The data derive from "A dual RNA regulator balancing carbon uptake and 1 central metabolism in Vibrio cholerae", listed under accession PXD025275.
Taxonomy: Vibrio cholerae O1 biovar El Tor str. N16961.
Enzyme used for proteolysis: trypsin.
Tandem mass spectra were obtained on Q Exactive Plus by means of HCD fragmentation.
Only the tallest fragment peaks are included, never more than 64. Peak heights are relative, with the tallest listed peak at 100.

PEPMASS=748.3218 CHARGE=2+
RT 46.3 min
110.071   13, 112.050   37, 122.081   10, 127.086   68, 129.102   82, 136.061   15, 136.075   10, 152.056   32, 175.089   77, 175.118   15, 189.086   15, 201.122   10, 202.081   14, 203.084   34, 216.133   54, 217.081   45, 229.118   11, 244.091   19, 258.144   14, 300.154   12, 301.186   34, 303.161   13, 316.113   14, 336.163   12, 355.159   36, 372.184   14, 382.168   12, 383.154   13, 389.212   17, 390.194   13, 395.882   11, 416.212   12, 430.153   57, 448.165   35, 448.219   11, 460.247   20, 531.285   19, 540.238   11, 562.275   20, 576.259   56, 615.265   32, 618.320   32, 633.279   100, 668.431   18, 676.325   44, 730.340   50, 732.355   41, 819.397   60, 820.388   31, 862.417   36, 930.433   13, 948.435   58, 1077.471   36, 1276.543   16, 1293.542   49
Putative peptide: AMSEEESNSAANQK, probability 99%
Formula: C57H94N18O27S | Monoisotopic mass: 1494.6257 Da | Mass error: +2.3 ppm | Explained intensity: 36% | Backbone bonds with an ion: 9 of 13 | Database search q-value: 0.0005 | From protein: Sec-independent protein translocase protein TatA (tatA, P57051) | Organism: Vibrio cholerae
Peak annotations: 129.102 y1-H2O+ | 175.089 a2+ | 819.397 y8+ | 948.435 y9+ | 1293.542 y12+ | 732.355 y7+ | 1077.471 y10+ | 203.084 b2+ | 618.320 y6+ | 460.247 y4+ | 531.285 y5+ | 389.212 y3+ | 1276.543 y12-NH3+ | 372.184 y3-NH3+ | 258.144 y2-NH3+ | 930.433 y9-H2O+